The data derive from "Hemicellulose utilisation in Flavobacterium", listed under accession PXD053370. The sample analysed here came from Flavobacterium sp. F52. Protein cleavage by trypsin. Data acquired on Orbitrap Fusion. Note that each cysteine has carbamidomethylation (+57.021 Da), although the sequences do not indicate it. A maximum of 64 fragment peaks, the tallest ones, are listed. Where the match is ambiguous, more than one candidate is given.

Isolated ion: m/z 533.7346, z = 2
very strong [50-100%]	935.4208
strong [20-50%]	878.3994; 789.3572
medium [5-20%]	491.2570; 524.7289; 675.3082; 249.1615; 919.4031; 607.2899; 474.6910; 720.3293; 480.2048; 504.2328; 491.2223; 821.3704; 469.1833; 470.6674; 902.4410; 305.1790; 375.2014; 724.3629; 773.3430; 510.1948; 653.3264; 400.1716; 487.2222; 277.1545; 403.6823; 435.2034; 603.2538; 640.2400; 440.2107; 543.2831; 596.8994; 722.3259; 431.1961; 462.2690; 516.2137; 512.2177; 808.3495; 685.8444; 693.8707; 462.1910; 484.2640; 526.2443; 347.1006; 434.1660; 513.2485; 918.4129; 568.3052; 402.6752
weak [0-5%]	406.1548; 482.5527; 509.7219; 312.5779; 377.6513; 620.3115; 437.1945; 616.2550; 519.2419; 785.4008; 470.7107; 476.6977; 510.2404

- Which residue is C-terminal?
  Lysine, written K.

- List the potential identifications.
  MGGTNDWTGK (0.99)

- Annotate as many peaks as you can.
  y3 at 305.1790, y7-NH3^2+ at 402.6752, y8-NH3^2+ at 431.1961, y4 at 491.2570, prec-H2O^2+ at 524.7289, y6 at 720.3293, y7 at 821.3704, y8 at 878.3994, y9-NH3 at 918.4129, y9 at 935.4208

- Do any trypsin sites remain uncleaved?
  There are none.

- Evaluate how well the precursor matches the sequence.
  Calculation gives m/z 533.7347, hence an error of -0.3 ppm.

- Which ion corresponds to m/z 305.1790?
  The ion y3 accounts for m/z 305.1790: the last 3 residues (TGK), charge 1+.

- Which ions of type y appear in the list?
  y3, y4, y6, y7, y8 and y9.